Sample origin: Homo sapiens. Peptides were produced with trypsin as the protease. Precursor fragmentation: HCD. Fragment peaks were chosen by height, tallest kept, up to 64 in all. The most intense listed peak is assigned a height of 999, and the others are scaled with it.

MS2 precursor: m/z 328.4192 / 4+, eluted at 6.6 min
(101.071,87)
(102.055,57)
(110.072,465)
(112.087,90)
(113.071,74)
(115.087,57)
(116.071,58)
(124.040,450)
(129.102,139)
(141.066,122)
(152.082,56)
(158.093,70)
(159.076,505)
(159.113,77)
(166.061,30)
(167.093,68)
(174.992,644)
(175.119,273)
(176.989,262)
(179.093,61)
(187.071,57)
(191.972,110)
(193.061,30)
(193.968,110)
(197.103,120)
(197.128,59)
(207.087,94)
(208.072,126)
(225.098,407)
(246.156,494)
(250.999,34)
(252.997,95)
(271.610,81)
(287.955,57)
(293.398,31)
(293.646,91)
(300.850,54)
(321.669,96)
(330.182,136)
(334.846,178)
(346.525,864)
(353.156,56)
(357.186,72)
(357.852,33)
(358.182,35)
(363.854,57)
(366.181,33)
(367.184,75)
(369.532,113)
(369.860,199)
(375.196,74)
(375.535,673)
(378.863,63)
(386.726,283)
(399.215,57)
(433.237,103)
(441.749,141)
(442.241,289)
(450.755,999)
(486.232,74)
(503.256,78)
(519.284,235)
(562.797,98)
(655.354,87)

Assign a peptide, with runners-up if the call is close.
* DASHQIRQEAR (99%)

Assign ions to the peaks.
101.071 Q immonium; 102.055 E immonium; 110.072 H immonium; 112.087 R-NH3 immonium; 158.093 y1-NH3+; 159.076 a2+; 175.119 y1+; 187.071 b2+; 197.103 internal SH-CO; 207.087 internal SH-H2O; 225.098 internal SH; 246.156 y2+; 321.669 y5-NH3++; 330.182 y5++; 346.525 y8+++; 353.156 internal SHQ; 357.186 y3-H2O+; 375.196 y3+; 375.535 y9+++; 386.726 y6++; 399.215 y10+++; 441.749 y7-H2O++; 442.241 y7-NH3++; 450.755 y7++; 486.232 y4-NH3+; 503.256 y4+; 519.284 y8++; 562.797 y9++

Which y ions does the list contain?
y1, y2, y3, y4, y5, y6, y7, y8, y9 and y10.

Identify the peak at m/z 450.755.
m/z 450.755 = y7++; the last 7 residues (QIRQEAR), charge 2+.

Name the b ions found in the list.
b2.